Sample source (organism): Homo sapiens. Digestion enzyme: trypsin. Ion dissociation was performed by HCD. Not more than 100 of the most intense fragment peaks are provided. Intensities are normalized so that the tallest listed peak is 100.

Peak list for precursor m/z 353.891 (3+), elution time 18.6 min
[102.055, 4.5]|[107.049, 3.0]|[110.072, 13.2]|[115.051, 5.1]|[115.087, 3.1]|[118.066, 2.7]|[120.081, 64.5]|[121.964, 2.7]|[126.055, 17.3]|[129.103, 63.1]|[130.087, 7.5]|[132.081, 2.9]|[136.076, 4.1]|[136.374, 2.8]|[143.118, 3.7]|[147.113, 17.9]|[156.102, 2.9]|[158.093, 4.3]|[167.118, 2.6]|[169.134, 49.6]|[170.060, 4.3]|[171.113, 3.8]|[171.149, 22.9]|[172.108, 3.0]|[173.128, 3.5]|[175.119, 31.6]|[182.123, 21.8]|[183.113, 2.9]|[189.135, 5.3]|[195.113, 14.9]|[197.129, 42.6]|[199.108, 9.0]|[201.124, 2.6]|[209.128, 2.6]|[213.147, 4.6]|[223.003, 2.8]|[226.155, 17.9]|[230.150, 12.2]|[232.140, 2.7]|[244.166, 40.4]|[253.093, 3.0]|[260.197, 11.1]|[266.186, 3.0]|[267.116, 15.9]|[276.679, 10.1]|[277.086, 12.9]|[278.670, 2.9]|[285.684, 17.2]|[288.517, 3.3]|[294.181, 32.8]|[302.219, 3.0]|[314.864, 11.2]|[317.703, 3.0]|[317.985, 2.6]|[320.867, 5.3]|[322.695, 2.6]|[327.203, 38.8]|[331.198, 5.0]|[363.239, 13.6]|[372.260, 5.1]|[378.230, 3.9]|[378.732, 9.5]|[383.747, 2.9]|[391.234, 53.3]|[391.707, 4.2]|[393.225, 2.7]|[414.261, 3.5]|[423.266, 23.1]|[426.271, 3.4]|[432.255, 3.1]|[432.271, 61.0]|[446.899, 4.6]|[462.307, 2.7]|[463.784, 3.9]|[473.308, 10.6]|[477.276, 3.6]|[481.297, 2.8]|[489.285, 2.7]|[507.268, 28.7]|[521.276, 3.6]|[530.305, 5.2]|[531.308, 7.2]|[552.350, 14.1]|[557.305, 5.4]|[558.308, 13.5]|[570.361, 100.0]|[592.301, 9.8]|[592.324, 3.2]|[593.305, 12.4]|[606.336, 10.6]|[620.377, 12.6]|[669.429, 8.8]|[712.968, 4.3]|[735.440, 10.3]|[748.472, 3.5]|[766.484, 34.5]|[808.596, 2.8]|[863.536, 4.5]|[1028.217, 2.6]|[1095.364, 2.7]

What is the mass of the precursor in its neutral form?
1058.651 Da, from (m/z − 1.00728) × 3.

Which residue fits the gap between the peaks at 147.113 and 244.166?
The gap is 97.053, which matches proline (P), residue mass 97.053.

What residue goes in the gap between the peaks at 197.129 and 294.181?
The gap amounts to 97.052; the matching residue is proline (P) at residue mass 97.053.

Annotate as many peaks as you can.
m/z 147.113: y1 +K
m/z 244.166: y2 +P
m/z 372.260: y3 +K
m/z 473.308: y4 +T
m/z 570.361: y5 +P
m/z 285.684: y5^2
m/z 669.429: y6 +V
m/z 766.484: y7 +P
m/z 383.747: y7^2
m/z 863.536: y8 +P
m/z 432.271: y8^2
m/z 288.517: y8^3
m/z 320.867: y9^3 +P
m/z 197.129: b2 +VP
m/z 294.181: b3 +P
m/z 391.234: b4 +P
m/z 129.103: y1-H2O
m/z 130.087: y1-NH3
m/z 226.155: y2-H2O
m/z 552.350: y5-H2O
m/z 276.679: y5-H2O^2
m/z 748.472: y7-H2O
m/z 423.266: y8-H2O^2
m/z 169.134: a2
m/z 266.186: a3
m/z 363.239: a4
m/z 167.118: internal PP-CO
m/z 171.113: internal PT-CO
m/z 195.113: internal PP
m/z 199.108: internal PT
m/z 230.150: internal TK
m/z 327.203: internal PTK
m/z 426.271: internal VPTK
m/z 620.377: internal PPVPTK

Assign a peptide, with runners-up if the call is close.
#1 VPPPVPTKPK	almost certain, 98%